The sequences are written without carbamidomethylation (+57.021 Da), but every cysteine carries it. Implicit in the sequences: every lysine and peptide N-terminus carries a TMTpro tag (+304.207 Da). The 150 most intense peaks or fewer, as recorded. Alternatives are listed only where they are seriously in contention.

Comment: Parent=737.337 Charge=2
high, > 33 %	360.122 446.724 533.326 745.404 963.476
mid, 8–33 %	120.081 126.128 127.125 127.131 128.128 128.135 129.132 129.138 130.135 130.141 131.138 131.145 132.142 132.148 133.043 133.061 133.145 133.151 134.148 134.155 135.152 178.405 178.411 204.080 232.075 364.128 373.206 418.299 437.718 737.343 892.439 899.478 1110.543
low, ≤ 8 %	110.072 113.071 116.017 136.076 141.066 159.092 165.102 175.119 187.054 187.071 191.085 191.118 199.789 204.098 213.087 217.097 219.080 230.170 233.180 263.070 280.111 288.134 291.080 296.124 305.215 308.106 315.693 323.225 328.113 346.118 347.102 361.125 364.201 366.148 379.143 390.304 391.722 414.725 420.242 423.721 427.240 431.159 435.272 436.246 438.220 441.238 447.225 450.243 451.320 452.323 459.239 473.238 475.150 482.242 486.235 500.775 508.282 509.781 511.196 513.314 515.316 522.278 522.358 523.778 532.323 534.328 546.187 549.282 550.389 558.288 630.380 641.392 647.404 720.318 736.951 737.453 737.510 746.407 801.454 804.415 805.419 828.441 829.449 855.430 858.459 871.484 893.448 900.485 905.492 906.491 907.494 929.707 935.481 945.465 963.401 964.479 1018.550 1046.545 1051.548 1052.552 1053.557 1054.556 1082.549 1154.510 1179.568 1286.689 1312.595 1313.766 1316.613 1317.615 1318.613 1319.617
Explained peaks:
204.098 y2
364.128 y3
511.196 y4
418.299 b1
533.326 b2
630.380 b3
745.404 b4
892.439 b5
963.476 b6
1110.543 b7
187.071 y2-NH3
346.118 y3-H2O
347.102 y3-NH3
515.316 b2-H2O
828.441 b5-CH4SO
899.478 b6-CH4SO
945.465 b6-H2O
1046.545 b7-CH4SO
390.304 a1
935.481 a6
1082.549 a7
191.085 internal M(+15.99)A-CO
204.080 internal CA-CO
213.087 internal DP
219.080 internal M(+15.99)A
232.075 internal CA
263.070 internal DM(+15.99)
280.111 internal FC-CO
308.106 internal FC
328.113 internal DPD
360.122 internal PDM(+15.99)
366.148 internal M(+15.99)AF
379.143 internal AFC
431.159 internal PDM(+15.99)A
475.150 internal DPDM(+15.99)
120.081 immonium F
133.043 immonium C(cam)
305.215 whole tag
126.128 reporter
127.125 reporter
127.131 reporter
128.128 reporter
128.135 reporter
129.132 reporter
129.138 reporter
130.135 reporter
130.141 reporter
131.138 reporter
131.145 reporter
132.142 reporter
132.148 reporter
133.145 reporter
133.151 reporter
134.148 reporter
134.155 reporter
135.152 reporter
361.125 internal PDM(+15.99)+i
534.328 b2+i
746.407 b4+i
829.449 b5-CH4SO+i
893.448 b5+i
900.485 b6-CH4SO+i
964.479 b6+i
Best match: LDPDM(+15.99)AFCAN
Conf.: 99%
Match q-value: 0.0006; Organism: Homo sapiens; Precursor neutral mass: 1472.659 Da; Order not shown by the fragments: A9-N10

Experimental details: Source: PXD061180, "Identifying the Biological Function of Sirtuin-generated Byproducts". Source organism: Homo sapiens. Sample conditions: strain: HCT116; material: cell lysate; extract: soluble fraction after 48-58 °C heat gradient; multiplexed treatments: water control, O-acetyl-ADP-ribose, ADP-ribose, nicotinamide, NAD, AMP (1 mM each). The digesting enzyme was trypsin. The instrument was Orbitrap Fusion Lumos, and the fragmentation method was HCD.